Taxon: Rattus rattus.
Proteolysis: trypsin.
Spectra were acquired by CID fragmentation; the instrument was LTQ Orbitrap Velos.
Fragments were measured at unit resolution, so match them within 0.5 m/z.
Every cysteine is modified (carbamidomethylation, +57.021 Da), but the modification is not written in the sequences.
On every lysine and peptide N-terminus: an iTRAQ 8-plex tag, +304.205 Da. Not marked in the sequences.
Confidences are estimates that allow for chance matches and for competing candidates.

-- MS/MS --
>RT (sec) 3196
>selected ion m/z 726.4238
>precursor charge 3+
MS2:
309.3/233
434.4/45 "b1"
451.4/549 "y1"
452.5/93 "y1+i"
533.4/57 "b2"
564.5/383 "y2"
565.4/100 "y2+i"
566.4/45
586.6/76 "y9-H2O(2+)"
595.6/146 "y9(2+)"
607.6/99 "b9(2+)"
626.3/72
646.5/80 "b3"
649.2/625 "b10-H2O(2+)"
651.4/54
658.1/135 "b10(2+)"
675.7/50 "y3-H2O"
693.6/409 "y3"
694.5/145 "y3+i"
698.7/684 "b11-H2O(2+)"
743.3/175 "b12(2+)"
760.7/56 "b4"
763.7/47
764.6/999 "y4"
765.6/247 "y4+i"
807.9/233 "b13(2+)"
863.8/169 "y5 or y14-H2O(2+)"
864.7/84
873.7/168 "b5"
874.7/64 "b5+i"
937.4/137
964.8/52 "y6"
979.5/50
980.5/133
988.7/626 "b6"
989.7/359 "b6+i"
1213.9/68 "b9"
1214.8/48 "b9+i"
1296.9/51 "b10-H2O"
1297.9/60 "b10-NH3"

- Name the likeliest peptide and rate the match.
  EVLNLDPGATVAEIK (confidence 0.99)

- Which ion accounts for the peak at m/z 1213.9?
  What appears at m/z 1213.9 is b9, namely the first 9 residues (EVLNLDPGA), charge 1+.

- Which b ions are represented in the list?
  b1, b2, b3, b4, b5, b6, b9, b10, b12 and b13.